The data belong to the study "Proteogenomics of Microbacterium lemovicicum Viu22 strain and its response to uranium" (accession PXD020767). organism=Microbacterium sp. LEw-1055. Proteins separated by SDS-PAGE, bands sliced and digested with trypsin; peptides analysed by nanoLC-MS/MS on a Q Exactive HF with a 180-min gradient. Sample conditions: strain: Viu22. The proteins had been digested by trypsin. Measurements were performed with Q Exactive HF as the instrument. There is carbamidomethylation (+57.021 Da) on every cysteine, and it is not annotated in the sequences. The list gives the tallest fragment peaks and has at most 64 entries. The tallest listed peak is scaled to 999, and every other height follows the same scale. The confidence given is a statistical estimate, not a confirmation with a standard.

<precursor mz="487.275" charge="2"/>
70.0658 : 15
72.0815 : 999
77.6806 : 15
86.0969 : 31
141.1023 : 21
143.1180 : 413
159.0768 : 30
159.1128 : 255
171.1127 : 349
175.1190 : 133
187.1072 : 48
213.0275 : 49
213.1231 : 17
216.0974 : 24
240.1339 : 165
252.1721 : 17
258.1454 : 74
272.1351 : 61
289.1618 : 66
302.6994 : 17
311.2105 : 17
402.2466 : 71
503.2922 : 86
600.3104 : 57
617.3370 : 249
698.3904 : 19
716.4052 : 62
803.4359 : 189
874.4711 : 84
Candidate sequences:
1. VASVNTINR 0.99
PTMs: none
Precursor neutral mass: 972.535 Da
Residues the ladder does not order: none
Peak identities: 72.0815 -> imm. V, 86.0969 -> imm. L/I, 143.1180 -> a2, 159.0768 -> int. AS, 159.1128 -> int. SV-CO, 171.1127 -> b2, 175.1190 -> y1, 187.1072 -> int. SV, 216.0974 -> int. NT, 240.1339 -> b3-H2O, 258.1454 -> b3, 272.1351 -> y2-NH3, 289.1618 -> y2, 402.2466 -> y3, 503.2922 -> y4, 600.3104 -> y5-NH3, 617.3370 -> y5, 698.3904 -> y6-H2O, 716.4052 -> y6, 803.4359 -> y7, 874.4711 -> y8